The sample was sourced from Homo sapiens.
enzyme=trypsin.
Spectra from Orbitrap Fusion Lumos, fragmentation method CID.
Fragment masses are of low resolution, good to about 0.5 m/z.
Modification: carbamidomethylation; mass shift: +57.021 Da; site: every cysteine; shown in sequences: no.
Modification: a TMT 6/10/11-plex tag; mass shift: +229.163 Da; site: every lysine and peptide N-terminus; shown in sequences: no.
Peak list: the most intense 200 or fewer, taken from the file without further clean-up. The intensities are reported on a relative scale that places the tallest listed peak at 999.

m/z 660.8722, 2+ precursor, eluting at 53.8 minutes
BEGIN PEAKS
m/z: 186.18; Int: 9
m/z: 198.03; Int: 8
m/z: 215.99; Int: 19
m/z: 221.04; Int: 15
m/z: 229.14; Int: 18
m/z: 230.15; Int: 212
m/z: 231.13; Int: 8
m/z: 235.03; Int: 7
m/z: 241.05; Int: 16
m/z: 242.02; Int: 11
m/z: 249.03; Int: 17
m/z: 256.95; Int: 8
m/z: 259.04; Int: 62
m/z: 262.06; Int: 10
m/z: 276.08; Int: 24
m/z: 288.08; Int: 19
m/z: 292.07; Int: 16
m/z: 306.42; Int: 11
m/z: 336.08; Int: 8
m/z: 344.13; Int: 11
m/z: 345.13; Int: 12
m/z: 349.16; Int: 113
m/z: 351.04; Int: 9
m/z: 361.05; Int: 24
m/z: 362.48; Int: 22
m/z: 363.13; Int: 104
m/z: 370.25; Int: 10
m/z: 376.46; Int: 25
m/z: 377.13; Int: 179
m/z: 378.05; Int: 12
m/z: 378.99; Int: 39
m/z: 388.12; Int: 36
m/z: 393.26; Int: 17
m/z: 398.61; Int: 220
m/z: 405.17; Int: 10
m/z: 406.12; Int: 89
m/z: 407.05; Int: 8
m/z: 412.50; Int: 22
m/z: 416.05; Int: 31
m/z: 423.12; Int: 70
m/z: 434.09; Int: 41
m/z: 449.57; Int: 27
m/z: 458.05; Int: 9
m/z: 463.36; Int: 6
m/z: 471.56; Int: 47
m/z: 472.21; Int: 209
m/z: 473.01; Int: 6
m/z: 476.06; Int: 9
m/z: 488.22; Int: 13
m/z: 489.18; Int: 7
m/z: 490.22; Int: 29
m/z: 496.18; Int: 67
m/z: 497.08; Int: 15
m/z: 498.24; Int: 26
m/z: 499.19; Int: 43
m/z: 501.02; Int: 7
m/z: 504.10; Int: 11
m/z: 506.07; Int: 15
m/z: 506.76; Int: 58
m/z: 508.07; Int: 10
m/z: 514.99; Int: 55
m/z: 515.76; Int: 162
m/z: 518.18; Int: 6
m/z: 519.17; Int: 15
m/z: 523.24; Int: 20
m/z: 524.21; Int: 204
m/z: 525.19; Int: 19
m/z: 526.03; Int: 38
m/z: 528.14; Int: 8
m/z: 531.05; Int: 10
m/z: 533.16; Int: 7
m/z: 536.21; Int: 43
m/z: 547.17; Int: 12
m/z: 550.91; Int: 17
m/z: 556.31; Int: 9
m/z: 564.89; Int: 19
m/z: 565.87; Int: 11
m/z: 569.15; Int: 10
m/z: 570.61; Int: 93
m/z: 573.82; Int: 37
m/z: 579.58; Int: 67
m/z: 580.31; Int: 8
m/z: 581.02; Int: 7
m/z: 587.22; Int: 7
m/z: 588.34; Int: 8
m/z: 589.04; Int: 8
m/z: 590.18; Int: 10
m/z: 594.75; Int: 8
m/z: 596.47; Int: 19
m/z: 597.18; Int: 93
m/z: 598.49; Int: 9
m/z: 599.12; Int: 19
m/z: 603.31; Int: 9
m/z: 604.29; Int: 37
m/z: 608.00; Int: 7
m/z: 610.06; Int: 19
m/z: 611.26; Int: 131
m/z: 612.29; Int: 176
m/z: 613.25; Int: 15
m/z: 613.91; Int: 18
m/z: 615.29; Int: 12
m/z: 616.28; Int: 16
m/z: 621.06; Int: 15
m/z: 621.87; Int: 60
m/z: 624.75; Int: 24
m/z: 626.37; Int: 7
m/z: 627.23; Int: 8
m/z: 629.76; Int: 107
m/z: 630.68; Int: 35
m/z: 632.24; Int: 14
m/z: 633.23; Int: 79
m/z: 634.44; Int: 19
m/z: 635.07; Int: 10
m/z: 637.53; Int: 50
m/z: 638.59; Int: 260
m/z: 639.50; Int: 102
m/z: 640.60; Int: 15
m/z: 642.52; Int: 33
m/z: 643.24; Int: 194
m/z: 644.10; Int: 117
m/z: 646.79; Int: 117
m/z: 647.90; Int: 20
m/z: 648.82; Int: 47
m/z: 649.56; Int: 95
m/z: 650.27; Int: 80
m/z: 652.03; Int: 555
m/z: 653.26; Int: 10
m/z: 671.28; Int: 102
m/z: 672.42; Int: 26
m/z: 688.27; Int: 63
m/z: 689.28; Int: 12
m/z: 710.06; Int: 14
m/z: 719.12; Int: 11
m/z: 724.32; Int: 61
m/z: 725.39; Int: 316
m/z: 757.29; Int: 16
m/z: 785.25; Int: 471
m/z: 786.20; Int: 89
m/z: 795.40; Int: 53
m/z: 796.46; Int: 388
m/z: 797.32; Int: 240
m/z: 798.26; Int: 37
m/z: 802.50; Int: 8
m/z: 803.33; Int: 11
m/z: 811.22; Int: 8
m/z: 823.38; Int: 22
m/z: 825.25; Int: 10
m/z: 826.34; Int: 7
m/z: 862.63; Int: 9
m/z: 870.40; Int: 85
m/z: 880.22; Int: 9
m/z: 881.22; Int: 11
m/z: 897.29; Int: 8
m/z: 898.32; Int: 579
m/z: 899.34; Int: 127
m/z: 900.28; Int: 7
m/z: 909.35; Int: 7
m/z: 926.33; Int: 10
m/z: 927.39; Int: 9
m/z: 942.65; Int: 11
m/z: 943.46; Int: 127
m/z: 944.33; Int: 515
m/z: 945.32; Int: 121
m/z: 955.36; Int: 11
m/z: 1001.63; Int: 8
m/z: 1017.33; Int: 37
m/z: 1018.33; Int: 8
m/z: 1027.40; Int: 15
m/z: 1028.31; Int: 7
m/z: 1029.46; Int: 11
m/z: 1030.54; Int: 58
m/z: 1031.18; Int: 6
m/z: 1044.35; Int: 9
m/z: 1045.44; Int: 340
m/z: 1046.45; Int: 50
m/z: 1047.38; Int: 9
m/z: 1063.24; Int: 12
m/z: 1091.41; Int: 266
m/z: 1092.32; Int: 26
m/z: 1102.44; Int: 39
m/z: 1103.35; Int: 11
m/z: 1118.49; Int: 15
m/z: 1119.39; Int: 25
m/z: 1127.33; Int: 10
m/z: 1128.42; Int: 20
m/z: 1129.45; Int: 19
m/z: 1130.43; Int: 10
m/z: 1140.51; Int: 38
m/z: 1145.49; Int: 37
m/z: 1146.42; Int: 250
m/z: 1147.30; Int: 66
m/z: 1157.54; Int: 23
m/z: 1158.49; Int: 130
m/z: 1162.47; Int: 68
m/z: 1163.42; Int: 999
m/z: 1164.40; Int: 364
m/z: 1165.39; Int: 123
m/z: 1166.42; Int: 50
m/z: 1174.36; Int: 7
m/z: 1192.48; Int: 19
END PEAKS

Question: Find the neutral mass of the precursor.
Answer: Computed: 1319.730 Da. Method: (m/z − 1.00728) × 2.

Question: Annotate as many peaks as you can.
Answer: 259.04 y2-NH3; 276.08 y2; 349.16 a1; 377.13 b1; 378.05 b1 13C; 406.12 y3-NH3; 407.05 y3-NH3 13C; 423.12 y3; 496.18 a2; 524.21 b2; 525.19 b2 13C; 536.21 y4; 633.23 y5-NH3; 643.24 a3; 650.27 y5; 652.03 prec-H2O 2+; 671.28 b3; 672.42 b3 13C; 785.25 b4; 786.20 b4 13C; 797.32 y6; 798.26 y6 13C; 870.40 a5; 898.32 b5; 899.34 b5 13C; 944.33 y7; 945.32 y7 13C; 1045.44 b6; 1046.45 b6 13C; 1146.42 b7; 1147.30 b7 13C

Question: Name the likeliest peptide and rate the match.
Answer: FFFNIFTR
Estimated confidence: 99%
Close rivals: -